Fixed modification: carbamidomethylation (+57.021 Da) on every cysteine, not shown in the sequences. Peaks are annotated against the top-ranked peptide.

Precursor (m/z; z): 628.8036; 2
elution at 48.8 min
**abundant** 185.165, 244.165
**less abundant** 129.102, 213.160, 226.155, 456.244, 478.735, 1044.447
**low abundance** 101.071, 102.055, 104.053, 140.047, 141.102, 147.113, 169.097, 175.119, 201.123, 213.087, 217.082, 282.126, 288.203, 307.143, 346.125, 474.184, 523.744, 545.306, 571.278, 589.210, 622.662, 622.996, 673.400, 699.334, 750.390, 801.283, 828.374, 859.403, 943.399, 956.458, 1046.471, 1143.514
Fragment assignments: [(147.11, "y1+"), (244.17, "y2+"), (456.24, "y4+"), (699.33, "y6+"), (828.37, "y7+"), (943.40, "y8+"), (1044.45, "y9+"), (1143.51, "y10+"), (213.16, "b2+"), (129.10, "y1-H2O+"), (226.16, "y2-H2O+"), (185.17, "a2+"), (201.12, "internal-VT"), (213.09, "internal-DP"), (217.08, "internal-TD"), (346.13, "internal-TDE"), (474.18, "internal-TDEQ"), (101.07, "imm Q"), (102.06, "imm E")]
Rank 1: IVTDEQDPDPK
Match probability: 0.99
Elemental formula: C53H85N13O22; Calculated monoisotopic mass: 1255.5932 Da; Mass error: -0.4 ppm; Bond coverage: 8 of 10; Taxon: Nematostella vectensis; Order not fixed by the main ion series: Q6-D7, P8-D9

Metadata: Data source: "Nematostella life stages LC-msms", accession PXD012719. Organism: Nematostella vectensis. Proteins were cut into peptides with trypsin. Spectra from Q Exactive, fragmentation method HCD.